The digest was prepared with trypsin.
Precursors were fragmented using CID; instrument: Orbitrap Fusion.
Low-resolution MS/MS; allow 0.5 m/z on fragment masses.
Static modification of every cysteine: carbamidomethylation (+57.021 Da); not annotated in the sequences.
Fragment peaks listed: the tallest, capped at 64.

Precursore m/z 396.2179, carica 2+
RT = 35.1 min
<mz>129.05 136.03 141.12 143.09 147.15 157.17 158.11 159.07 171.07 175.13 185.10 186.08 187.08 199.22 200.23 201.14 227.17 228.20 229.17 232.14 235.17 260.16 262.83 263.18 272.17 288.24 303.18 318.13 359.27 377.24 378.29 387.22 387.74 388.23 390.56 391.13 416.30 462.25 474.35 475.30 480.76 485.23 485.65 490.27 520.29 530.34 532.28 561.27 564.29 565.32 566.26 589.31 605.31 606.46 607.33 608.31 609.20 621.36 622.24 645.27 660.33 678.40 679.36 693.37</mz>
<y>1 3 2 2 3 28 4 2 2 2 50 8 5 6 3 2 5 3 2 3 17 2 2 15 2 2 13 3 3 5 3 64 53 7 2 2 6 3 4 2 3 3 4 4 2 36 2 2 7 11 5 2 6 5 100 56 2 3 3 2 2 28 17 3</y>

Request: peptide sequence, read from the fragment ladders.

Neutral mass 790.421 Da (precursor m/z 396.2179, 2+).

From the C-terminus, the y series, with water plus one proton (19.018) as its origin:
y1 147.15: +128.13 = K/Q
y? 607.33: +460.18 = a stretch of undetermined residues
y? 678.40: +71.07 = A
From the last y ion up to MH+: 113.03 = L/I

For the b series, read from the N-terminus and start from a proton (1.007):
b2 185.10: +184.09 = a gap that fits A + L/I, or P + S (order open)
b3 272.17: +87.07 = S
b5 532.28: +260.11 = a gap that fits E + M, or F + L/I, or L/I + M(+15.99), or P + Y (order open)
Final b -> MH+ less water: 241.14 = a gap that fits K/Q + L/I (order open)

Across the two ladders, b 532.28 to the complement of y 147.15: 113.01 = L/I

So far the sequence reads LAS[gap 260.11]L(K/Q), with masses in place of the unread parts. L stands for leucine or isoleucine, which have the same mass.

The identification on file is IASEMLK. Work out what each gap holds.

EM weighs 260.083, for the gap of 260.11.
Peptide mass: 790.426 Da (calculated).

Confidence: 99%
Peak labels:
147.15: y1
607.33: y5
678.40: y6
185.10: b2
272.17: b3
532.28: b5
157.17: a2
387.22: parent-H2O++